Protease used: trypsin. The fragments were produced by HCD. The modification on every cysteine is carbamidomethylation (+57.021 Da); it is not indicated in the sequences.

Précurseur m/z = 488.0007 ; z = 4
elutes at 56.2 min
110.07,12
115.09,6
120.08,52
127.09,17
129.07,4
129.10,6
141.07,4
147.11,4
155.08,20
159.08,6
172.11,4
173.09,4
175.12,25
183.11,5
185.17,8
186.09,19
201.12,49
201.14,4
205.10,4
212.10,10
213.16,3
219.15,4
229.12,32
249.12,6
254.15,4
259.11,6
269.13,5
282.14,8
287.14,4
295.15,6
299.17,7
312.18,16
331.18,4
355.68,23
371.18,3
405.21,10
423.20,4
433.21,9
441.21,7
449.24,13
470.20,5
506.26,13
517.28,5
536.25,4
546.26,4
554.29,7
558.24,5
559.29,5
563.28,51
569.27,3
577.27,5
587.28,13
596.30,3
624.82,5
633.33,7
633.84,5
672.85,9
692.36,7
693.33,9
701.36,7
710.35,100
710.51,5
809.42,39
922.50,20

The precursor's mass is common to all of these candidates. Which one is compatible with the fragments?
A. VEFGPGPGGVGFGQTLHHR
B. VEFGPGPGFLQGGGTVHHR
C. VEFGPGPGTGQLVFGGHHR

Choose C, VEFGPGPGTGQLVFGGHHR. Matching the b and y ions to the spectrum gives 8 for A, 8 for B and 16 for C.

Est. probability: 99%
Interpreted peaks: H immonium = 110.07; F immonium = 120.08; int(GP-CO) = 127.09; int(GT-H2O) = 141.07; int(GP) = 155.08; int(GT) = 159.08; y1 = 175.12; int(LV-CO) = 185.17; int(GQ) = 186.09; a2 = 201.12; int(FG) = 205.10; int(GPG) = 212.10; int(LV) = 213.16; b2 = 229.12; int(TGQ-H2O) = 269.13; y5^2+ = 282.14; int(TGQ) = 287.14; y2-NH3 = 295.15; int(GQL) = 299.17; y2 = 312.18; y6^2+ = 355.68; y7^2+ = 405.21; b4 = 433.21; int(PGTGQ) = 441.21; y3 = 449.24; y4 = 506.26; y9-NH3^2+ = 517.28; y10^2+ = 554.29; a6 = 559.29; y5 = 563.28; b6-H2O = 569.27; b6 = 587.28; y11-NH3^2+ = 596.30; y12-NH3^2+ = 624.82; y12^2+ = 633.33; y13-H2O^2+ = 672.85; y6-NH3 = 693.33; y14-H2O^2+ = 701.36; y6 = 710.35; y7 = 809.42; y8 = 922.50